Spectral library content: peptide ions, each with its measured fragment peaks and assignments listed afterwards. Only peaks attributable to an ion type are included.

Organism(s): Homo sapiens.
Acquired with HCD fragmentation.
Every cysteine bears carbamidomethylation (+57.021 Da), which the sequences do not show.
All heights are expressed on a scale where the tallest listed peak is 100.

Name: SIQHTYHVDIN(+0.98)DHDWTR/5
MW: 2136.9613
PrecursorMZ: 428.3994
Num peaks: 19
101.072 12 imm. Q
110.072 100 imm. H
136.076 14 imm. Y
159.092 7 imm. W
173.129 65 a2
175.119 19 y1
201.124 27 b2
276.166 13 y2
357.669 18 y5 2+
402.175 7 internal HTY
415.183 11 y6 2+
462.247 35 y3
472.696 15 y7 2+
529.237 8 y8 2+
577.272 36 y4
586.750 7 y9 2+
714.331 17 y5
829.358 6 y6
944.385 16 y7
Match confidence: 99%

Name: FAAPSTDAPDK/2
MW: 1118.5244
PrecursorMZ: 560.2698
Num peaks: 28
120.081 98 imm. F
129.102 12 y1-H2O
130.086 13 y1-NH3
141.102 9 internal AP-CO
143.082 11 internal AA
147.113 15 y1
157.097 7 internal PS-CO
161.092 3 internal ST-CO
167.081 2 internal PS-H2O
169.097 7 internal AP
171.077 2 internal ST-H2O
185.092 11 internal PS
189.087 3 internal ST
191.118 71 a2
213.087 2 internal PD
219.113 100 b2
262.139 2 y2
290.149 9 b3
359.192 21 y3
401.169 3 internal PSTD
430.230 20 y4
472.204 7 internal PSTDA
545.255 2 y5
646.306 8 y6
733.337 22 y7
830.388 39 y8
901.425 14 y9
972.461 2 y10
Match confidence: 99%

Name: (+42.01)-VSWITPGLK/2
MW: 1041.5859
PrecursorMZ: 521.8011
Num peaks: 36
114.092 20 a1
129.103 4 y1-H2O
130.087 4 y1-NH3
142.087 12 b1
147.113 6 y1
155.082 8 internal PG
159.092 67 imm. W
211.108 3 b2-H2O
215.139 4 internal IT
229.118 5 b2
242.186 1 y2-H2O
246.124 50 internal SW-CO
256.108 4 internal SW-H2O
256.130 1 internal TPG
260.197 6 y2
268.166 10 internal PGL
274.119 46 internal SW
317.218 8 y3
369.211 4 internal ITPG
387.200 6 a3
396.260 3 y4-H2O
397.187 10 b3-H2O
399.231 13 y7-NH3 2+
407.746 3 y7 2+
414.271 100 y4
415.198 5 b3
488.250 2 internal SWIT
497.308 8 y5-H2O
512.796 2 parent-H2O 2+
515.319 57 y5
528.286 1 b4
610.393 9 y6-H2O
628.403 96 y6
814.482 15 y7
883.506 4 y8-H2O
901.514 21 y8
Match confidence: 99%